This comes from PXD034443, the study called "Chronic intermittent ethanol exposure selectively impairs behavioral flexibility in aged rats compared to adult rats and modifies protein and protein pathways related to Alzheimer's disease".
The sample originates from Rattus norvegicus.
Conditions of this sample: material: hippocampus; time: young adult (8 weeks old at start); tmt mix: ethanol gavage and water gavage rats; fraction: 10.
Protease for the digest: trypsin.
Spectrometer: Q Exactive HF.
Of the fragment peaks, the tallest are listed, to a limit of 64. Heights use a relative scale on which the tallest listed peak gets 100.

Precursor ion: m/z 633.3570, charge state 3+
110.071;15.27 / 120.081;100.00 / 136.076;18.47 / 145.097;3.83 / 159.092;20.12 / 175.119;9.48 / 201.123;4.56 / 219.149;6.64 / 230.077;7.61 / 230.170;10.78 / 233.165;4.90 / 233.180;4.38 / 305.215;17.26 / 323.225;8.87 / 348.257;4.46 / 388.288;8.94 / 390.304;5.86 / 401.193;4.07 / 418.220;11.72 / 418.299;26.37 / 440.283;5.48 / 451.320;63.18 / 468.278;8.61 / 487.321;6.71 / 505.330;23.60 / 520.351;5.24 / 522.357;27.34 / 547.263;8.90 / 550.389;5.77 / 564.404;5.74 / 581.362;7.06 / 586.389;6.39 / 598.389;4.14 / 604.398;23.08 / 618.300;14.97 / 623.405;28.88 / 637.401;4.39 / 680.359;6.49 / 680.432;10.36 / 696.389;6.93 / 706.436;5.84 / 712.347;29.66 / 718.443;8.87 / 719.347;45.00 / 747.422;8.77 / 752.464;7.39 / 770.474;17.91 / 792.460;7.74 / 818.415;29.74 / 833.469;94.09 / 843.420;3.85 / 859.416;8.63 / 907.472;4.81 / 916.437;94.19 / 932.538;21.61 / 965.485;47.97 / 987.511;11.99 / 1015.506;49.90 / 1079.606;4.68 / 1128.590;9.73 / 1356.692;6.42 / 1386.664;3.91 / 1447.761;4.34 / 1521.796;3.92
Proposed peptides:
1) (tmtpro)-YEDFGVLFTAK(tmtpro)	99%
Chemical formula: C78[13C]14H138N14[15N]4O24 | Theoretical neutral mass: 1897.0482 Da | Mass error: +0.5 ppm | Share of listed intensity explained: 48% | Cleavages seen: 9 of 10 | Precursor neutral mass: 1897.049 Da | Residues the ladder does not order: E2-D3
Fragment ions:
  120.081 imm F
  136.076 imm Y
  305.215 intact tag
  440.283 a1
  451.320 y1
  468.278 b1
  505.330 y2-NH3
  522.357 y2
  623.405 y3
  712.347 b3
  752.464 y4-H2O
  770.474 y4
  859.416 b4
  916.437 b5
  987.511 a6
  1015.506 b6
  1128.590 b7